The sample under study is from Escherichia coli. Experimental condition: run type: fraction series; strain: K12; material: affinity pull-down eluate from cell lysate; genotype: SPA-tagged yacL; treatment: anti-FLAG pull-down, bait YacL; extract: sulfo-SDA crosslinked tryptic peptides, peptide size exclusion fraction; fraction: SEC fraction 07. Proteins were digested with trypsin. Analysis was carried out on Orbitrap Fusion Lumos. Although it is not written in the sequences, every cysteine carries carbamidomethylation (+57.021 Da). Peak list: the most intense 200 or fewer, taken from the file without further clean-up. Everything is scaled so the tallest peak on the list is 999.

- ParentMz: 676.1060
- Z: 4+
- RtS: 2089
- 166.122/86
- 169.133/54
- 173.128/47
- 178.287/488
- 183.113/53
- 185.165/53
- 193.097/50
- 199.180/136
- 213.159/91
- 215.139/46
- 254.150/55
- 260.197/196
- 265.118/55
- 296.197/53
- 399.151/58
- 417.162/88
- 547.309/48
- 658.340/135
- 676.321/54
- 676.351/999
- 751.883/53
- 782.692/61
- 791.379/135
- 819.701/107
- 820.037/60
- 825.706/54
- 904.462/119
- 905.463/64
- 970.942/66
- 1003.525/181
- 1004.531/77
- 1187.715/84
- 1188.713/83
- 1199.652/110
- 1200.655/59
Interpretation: AAYSSGKPAIGVGAGNTPVVIDETADIK 60%
Peak labels: 260.197 = y2+, 296.197 = internal-PVV, 417.162 = internal-DETA, 547.309 = y5+, 658.340 = y6-H2O+, 751.883 = b17++, 791.379 = y7+, 904.462 = y8+, 905.463 = y8+ M+1, 1003.525 = b11+, 1004.531 = b11+ M+1, 1199.652 = y11+, 1200.655 = y11+ M+1